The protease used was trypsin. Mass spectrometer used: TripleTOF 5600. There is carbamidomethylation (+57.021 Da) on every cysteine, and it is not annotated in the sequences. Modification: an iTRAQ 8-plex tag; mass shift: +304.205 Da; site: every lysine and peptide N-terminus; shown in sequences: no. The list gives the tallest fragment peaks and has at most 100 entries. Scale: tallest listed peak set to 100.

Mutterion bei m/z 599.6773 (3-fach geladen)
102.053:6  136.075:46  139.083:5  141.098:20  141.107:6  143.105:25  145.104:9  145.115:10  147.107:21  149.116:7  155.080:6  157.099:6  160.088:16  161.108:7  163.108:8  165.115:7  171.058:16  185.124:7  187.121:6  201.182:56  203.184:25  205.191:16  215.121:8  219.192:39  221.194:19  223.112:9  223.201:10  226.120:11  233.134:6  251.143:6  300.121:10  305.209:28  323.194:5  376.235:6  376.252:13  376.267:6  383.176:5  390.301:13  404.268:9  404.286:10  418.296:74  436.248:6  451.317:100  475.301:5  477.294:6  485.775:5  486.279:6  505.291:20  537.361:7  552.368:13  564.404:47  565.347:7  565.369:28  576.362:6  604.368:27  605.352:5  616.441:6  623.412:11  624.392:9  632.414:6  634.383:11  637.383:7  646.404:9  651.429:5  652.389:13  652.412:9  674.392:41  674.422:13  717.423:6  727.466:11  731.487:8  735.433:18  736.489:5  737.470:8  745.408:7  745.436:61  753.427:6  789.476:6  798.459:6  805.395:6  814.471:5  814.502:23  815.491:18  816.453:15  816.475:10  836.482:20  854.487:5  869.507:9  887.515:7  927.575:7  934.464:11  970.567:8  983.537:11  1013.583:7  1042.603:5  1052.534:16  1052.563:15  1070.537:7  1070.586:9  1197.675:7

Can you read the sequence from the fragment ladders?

From precursor m/z 599.6773 and charge 3+, the neutral mass comes to 1796.010 Da.

y series, reading in from the C-terminus, initial value water plus a proton (19.018):
y1 451.317: +432.299 = K(+304.21)
y2 564.404: +113.087 = L/I
y3 727.466: +163.062 = Y
y4 814.502: +87.036 = S
Intact peptide (MH+) less the final y ion: 982.52 = a gap of unknown composition

b series, read from the N-terminus, beginning at a proton (1.007):
b1 418.296: +417.289 = L/I with the terminal +304.21
b2 565.369: +147.073 = F
b3 652.389: +87.020 = S
b5 854.487: +202.098 = a mass that would fit T + T
b6 983.537: +129.050 = E
b7 1070.586: +87.049 = S
The whole peptide (MH+ - H2O) lies 708.42 above the last b ion, matching a gap of unknown composition

Result: LFS[202.098]ESYLK, incomplete where a mass is shown. Mass does not tell L from I, so L stands for either.

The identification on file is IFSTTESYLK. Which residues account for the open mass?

Gap 202.098 -> TT (202.095)
The peptide's calculated mass is 1796.018 Da.

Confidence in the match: very high
Annotated peaks:
| m/z | ion |
|---|---|
| 136.08 | immonium Y |
| 390.30 | a_1 |
| 418.30 | b_1 |
| 451.32 | y_1 |
| 537.36 | a_2 |
| 564.40 | y_2 |
| 565.37 | b_2 |
| 624.39 | a_3 |
| 634.38 | b_3-H2O |
| 652.39 | b_3 |
| 727.47 | y_3 |
| 735.43 | b_4-H2O |
| 814.50 | y_4 |
| 836.48 | b_5-H2O |
| 854.49 | b_5 |
| 983.54 | b_6 |
| 1052.56 | b_7-H2O |
| 1070.59 | b_7 |